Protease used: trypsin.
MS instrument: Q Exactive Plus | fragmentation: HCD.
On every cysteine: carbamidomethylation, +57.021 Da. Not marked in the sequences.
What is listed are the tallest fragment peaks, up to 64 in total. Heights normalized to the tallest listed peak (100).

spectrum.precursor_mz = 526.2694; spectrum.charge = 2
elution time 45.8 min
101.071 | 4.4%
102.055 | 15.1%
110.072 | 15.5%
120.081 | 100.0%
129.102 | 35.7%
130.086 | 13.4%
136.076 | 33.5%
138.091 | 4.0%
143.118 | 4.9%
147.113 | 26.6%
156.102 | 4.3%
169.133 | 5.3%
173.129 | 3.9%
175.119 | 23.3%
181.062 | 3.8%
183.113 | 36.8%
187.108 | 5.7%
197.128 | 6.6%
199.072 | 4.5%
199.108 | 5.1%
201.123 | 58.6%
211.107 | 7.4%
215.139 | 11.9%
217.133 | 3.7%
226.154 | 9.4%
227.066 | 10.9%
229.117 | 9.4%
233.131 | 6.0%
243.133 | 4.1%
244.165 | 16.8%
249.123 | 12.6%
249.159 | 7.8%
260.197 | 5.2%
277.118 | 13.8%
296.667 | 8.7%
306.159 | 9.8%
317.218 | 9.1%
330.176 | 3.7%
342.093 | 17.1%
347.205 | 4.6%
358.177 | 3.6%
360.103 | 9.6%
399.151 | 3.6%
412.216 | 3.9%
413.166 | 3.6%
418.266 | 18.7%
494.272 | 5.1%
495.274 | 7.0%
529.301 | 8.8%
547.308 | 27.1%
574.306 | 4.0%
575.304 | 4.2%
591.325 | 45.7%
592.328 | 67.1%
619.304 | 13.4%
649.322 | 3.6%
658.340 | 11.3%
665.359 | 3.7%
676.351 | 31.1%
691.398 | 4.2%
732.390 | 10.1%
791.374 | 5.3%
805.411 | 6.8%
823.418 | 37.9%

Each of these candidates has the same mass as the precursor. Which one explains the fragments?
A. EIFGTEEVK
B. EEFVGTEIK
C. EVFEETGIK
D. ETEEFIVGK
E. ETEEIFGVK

Candidate C.

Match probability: 99%
Ions assigned: 102.055 [a1], 120.081 [immonium F], 129.102 [y1-H2O], 130.086 [y1-NH3], 147.113 [y1], 201.123 [a2], 211.107 [b2-H2O], 229.117 [b2], 249.123 [internal FE-CO], 260.197 [y2], 277.118 [internal FE], 317.218 [y3], 358.177 [b3-H2O], 412.216 [y7²⁺], 418.266 [y4], 529.301 [y5-H2O], 547.308 [y5], 658.340 [y6-H2O], 676.351 [y6], 805.411 [y7-H2O], 823.418 [y7]